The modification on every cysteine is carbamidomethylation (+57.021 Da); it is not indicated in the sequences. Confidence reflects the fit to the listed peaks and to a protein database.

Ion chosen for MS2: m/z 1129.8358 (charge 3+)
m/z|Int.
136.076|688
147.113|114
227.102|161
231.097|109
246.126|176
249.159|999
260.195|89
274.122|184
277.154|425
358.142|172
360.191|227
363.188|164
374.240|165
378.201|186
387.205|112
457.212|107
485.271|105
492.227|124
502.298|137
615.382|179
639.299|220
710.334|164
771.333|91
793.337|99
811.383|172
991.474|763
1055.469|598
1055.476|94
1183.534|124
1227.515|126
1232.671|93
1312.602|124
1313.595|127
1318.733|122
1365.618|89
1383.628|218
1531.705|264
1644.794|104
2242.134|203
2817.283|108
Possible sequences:
  YITEPEMVFEEHEVNEDIQPM(ox)TAFESEK (90%)
Theoretical neutral mass: 3386.4847 Da; Precursor mass error: +0.3 ppm; Stretches of unproven order: Y1-I2, E4-I18, P20-M21, S26-E27
Annotated peaks:
136.076,imm Y
147.113,y1
227.102,int. EP
231.097,int. TE
249.159,a2
277.154,b2
358.142,int. PEM
360.191,b3-H2O
363.188,y3
378.201,b3
457.212,int. PEMV
492.227,y4
639.299,y5
710.334,y6
811.383,y7
991.474,y9-CH4SO
1055.469,y9
1183.534,y10
Likely interfering peptide: CLLNTSNHSGVEAFIIQNIK, charge 2, m/z 1129.58; its peaks: y2 260.195, b2 274.122, y3 374.240, b3 387.205, y4 502.298, y5 615.382, b12 1312.602, y12 1318.733, b13 1383.628

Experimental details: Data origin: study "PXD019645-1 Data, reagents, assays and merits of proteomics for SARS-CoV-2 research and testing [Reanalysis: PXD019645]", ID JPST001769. Protease used: trypsin. Data acquired on Orbitrap Fusion Lumos.